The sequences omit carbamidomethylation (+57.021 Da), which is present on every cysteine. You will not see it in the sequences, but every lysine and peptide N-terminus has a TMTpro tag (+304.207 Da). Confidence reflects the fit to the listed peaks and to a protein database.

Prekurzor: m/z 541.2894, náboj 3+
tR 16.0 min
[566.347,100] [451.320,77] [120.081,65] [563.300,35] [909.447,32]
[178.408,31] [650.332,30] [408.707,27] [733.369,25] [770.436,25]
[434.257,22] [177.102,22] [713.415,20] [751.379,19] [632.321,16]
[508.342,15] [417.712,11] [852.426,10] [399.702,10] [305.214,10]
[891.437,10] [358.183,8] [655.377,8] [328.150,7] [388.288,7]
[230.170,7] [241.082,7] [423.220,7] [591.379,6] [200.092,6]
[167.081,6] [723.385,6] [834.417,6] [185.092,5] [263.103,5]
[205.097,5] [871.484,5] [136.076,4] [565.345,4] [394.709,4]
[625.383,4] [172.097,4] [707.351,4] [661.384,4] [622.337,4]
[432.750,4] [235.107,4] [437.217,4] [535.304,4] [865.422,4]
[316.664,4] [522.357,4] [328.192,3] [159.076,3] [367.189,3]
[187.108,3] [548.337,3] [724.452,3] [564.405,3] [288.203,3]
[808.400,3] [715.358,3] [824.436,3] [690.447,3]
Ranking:
1. EESTTGFDK 99%
Formula: C58[13C]14H114N12[15N]4O25
Bond coverage: 8 of 8
Protein: Thyroid hormone receptor-associated protein 3 (THRAP3, Q9Y2W1)
Species: Homo sapiens
Precursor neutral mass: 1620.846 Da
Residues whose order the peaks leave open: none
Annotation: 120.081 imm. F | 159.076 int TG | 177.102 int GF-CO | 205.097 int GF | 235.107 int FD-CO | 263.103 int FD | 305.214 intact tag | 434.257 b1 | 451.320 y1 | 535.304 a2 | 548.337 y2-H2O | 563.300 b2 | 566.347 y2 | 622.337 a3 | 632.321 b3-H2O | 650.332 b3 | 713.415 y3 | 723.385 a4 | 733.369 b4-H2O | 751.379 b4 | 770.436 y4 | 824.436 a5 | 834.417 b5-H2O | 852.426 b5 | 871.484 y5 | 891.437 b6-H2O | 909.447 b6

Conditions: The sample under study is from Homo sapiens. Recorded for this sample: strain: HCT116; material: cell lysate; extract: soluble fraction after 48-58 °C heat gradient; multiplexed treatments: water control, O-acetyl-ADP-ribose, ADP-ribose, nicotinamide, NAD, AMP (1 mM each). Proteolytic enzyme: trypsin. Instrument: Orbitrap Fusion Lumos (fragmentation by HCD).